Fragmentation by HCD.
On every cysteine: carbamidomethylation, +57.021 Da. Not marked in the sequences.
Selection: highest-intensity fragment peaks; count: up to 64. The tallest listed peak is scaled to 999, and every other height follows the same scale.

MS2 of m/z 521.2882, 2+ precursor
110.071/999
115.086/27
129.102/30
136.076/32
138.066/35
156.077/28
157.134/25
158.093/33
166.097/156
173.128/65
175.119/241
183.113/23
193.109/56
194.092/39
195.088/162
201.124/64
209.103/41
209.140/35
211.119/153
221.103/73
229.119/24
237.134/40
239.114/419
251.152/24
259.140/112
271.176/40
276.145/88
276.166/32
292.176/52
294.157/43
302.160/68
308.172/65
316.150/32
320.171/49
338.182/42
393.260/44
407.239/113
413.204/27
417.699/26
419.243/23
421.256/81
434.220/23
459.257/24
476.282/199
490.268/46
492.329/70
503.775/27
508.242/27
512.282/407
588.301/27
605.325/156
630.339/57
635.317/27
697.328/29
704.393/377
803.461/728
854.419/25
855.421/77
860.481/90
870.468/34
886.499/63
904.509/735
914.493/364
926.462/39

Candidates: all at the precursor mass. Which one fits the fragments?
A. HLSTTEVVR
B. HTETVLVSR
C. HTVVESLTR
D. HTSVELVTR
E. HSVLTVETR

HTVVESLTR, listed as C. Looking at matched b and y ions, we get 5 for A, 4 for B, 9 for C, 5 for D and 4 for E.

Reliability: 0.99
What each peak is: 110.071 (imm H), 158.093 (y1-NH3), 173.128 (TV-CO internal), 175.119 (y1), 183.113 (TV-H2O internal), 201.124 (TV internal), 211.119 (a2), 221.103 (b2-H2O), 229.119 (VE internal), 239.114 (b2), 259.140 (y2-NH3), 276.166 (y2), 294.157 (y5-H2O++), 316.150 (VES internal), 320.171 (b3-H2O), 338.182 (b3), 419.243 (b4-H2O), 459.257 (y4-NH3), 476.282 (y4), 512.282 (parent-H2O++), 588.301 (y5-NH3), 605.325 (y5), 635.317 (b6-H2O), 704.393 (y6), 803.461 (y7), 886.499 (y8-H2O), 904.509 (y8)